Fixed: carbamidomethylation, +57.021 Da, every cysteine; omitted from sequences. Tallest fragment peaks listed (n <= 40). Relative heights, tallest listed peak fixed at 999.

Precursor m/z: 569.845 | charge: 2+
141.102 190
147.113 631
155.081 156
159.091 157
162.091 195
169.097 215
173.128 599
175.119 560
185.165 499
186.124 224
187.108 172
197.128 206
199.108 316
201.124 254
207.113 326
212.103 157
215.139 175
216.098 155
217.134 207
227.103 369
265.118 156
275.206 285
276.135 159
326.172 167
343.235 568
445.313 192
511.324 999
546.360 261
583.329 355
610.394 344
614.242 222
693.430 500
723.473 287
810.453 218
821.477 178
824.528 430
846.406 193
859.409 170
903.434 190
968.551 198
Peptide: VSQTLVPAPVK (prob. 99%)
Chemical formula: C52H91N13O15
Calculated monoisotopic mass: 1137.6758 Da
Share of listed intensity explained: 31%
Species: Rattus norvegicus
Stretches of unproven order: V1-S2, P7-A8, P9-V10
Peak identities: 147.113 (y1), 169.097 (b2-H2O), 187.108 (b2), 343.235 (y3), 511.324 (y5), 610.394 (y6), 723.473 (y7), 824.528 (y8)

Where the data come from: The sample originates from Rattus norvegicus. Recorded for this sample: strain: Sprague-Dawley; material: liver; treatment: disulfiram; dose: 100 mg/kg body weight; medium: standard diet; time: 12 weeks. The peptides result from digestion with trypsin. Mass spectrometer: Q Exactive. Fragmentation method: HCD.